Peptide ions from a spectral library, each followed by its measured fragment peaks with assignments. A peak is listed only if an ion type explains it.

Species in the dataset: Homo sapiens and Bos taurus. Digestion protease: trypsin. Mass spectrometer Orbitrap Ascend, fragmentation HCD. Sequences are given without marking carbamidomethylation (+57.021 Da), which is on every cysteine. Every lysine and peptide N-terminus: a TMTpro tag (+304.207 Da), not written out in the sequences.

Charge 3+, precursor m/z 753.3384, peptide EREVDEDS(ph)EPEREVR
157.107 2 y1-H2O
158.091 2 y1-NH3
175.118 10 y1
274.185 9 y2
280.167 2 y4 2+
305.212 2 cleaved tag
393.213 7 y6 2+
457.735 1 y7 2+
458.240 2 b5-H2O 2+
467.249 6 b5 2+
492.244 9 y8-H3PO4 2+
549.757 4 y9-H3PO4 2+
589.280 8 b7 2+
614.280 4 y10-H3PO4 2+
688.310 2 b9-H3PO4 2+
720.681 100 p-H3PO4 3+
768.393 2 y6-NH3
785.419 2 y6
879.405 1 b12-H3PO4 2+
933.488 8 b5
943.927 6 b13-H3PO4 2+
983.480 3 y8-H3PO4
1081.467 2 y8
1177.554 7 b7
1227.552 2 y10-H3PO4
P(correct): 0.99